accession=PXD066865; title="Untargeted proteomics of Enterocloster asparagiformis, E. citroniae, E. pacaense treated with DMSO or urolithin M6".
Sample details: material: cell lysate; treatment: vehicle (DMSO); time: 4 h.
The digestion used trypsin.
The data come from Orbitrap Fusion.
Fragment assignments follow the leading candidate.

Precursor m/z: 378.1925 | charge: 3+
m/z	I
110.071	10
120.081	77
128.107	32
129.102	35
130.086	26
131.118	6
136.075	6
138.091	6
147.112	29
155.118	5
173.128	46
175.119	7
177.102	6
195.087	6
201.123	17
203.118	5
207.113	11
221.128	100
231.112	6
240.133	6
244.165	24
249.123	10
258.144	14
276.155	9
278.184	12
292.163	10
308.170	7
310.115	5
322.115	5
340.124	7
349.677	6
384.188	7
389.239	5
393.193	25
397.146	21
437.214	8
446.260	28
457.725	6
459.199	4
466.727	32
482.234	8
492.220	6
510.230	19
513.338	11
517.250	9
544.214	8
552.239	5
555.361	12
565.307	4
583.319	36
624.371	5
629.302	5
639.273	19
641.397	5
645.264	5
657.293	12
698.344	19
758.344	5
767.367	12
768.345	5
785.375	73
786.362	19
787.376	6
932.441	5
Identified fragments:
ion	m/z
Imm-H	110.071
Imm-F	120.081
y1-H2O	129.102
y1-NH3	130.086
y1	147.112
a2	173.128
HG internal	195.087
b2	201.123
TF-CO internal	221.128
TF-H2O internal	231.112
TF internal	249.123
y2-H2O	258.144
y2	276.155
y5^2+	292.163
HGI internal	308.170
DHG internal	310.115
SDH-H2O internal	322.115
SDH internal	340.124
y6^2+	349.677
y7-H2O^2+	384.188
y3	389.239
y7^2+	393.193
SDHG internal	397.146
HGIE internal	437.214
y4	446.260
y8-H2O^2+	457.725
y8^2+	466.727
y9^2+	517.250
y5-H2O	565.307
y5	583.319
y6	698.344
y7-H2O	767.367
y7-NH3	768.345
y7	785.375
y8	932.441
Peptide candidates:
- VTFSDHGIEK (confidence 0.99)
PTMs: none | Molecular formula: C50H77N13O17 | Error: -0.3 ppm | Bond coverage: 9 of 9 | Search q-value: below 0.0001 | Protein match: 2-isopropylmalate synthase (leuA, A0ABV1D0U2) | Residues: 462-471 | Precursor neutral mass: 1131.556 Da | Order not shown by the fragments: none